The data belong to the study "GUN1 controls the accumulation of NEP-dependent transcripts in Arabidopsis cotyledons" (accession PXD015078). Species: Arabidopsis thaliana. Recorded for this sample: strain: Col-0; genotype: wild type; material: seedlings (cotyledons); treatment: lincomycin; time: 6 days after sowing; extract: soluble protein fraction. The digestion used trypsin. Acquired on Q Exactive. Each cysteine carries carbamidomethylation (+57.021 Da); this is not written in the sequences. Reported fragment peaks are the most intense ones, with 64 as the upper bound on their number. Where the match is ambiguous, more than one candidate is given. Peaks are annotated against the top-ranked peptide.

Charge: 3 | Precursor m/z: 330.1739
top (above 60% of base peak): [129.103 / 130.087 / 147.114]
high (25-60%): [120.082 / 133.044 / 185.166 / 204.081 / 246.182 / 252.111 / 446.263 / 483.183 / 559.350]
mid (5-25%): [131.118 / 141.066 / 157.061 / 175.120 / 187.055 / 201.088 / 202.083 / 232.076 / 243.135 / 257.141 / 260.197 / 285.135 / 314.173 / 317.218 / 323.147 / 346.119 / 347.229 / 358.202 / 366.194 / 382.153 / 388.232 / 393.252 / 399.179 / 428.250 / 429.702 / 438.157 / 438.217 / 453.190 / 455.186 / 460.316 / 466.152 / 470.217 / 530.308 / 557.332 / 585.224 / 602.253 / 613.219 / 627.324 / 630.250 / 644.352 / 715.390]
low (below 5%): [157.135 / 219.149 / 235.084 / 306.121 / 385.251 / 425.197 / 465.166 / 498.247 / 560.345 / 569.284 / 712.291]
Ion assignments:
| m/z | ion |
|---|---|
| 147.114 | y1 |
| 246.182 | y2 |
| 393.252 | y3 |
| 530.308 | y4 |
| 644.352 | y5 |
| 715.390 | y6 |
| 358.202 | y6 2+ |
| 438.217 | y7 2+ |
| 129.103 | y1-H2O |
| 130.087 | y1-NH3 |
| 257.141 | y4-NH3 2+ |
| 627.324 | y5-NH3 |
| 429.702 | y7-NH3 2+ |
| 323.147 | internal ANH |
| 346.119 | internal CAN |
| 399.179 | internal NHF |
| 470.217 | internal ANHF |
| 483.183 | internal CANH |
| 498.247 | internal NHFV |
| 120.082 | imm. F |
| 133.044 | imm. C(cam) |
Best candidate: ICANHFVK
Match probability: 0.99
Alternative assignments: nothing close
Modifications: only the fixed ones
Calculated mass: 987.4960 Da
Cleavages seen: 7 of 7
Order taken from the database: none